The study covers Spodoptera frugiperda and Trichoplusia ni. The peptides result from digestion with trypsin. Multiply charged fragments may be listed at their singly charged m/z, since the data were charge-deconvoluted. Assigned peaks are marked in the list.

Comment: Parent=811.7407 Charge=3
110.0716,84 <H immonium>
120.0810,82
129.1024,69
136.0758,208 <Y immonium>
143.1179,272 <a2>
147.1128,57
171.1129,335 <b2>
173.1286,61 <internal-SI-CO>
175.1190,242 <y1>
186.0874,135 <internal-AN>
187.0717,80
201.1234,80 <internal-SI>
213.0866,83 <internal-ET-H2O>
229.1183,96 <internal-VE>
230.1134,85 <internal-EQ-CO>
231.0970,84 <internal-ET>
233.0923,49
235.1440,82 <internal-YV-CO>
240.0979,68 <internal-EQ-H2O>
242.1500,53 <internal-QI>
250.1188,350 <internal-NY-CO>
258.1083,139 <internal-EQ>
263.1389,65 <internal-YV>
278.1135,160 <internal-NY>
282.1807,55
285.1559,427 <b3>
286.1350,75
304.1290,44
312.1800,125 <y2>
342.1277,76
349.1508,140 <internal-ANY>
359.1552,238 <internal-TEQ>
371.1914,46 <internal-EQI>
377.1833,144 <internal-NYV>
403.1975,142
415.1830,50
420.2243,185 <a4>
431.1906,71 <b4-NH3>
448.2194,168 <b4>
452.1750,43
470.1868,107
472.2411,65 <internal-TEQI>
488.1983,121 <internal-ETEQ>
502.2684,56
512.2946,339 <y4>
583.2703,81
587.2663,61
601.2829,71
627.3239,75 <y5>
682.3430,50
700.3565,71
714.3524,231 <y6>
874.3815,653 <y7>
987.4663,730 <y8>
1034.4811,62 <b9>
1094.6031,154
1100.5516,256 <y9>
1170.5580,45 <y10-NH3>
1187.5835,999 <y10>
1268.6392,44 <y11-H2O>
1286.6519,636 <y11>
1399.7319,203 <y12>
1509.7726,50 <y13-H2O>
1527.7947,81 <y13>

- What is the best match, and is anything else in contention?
  VANYVETEQIVSIIC(+57.02)SDSIHR [almost certain]

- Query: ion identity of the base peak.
  The peak at m/z 1187.5835 comes from y10, that is, the last 10 residues (SIICSDSIHR), charge 1+.

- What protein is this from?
  Phosphatidylinositide phosphatase SAC2 isoform X1 (LOC118270266, A0A9R0DV96, Spodoptera frugiperda), residues 352 to 372; number of other genes with the same peptide: 3.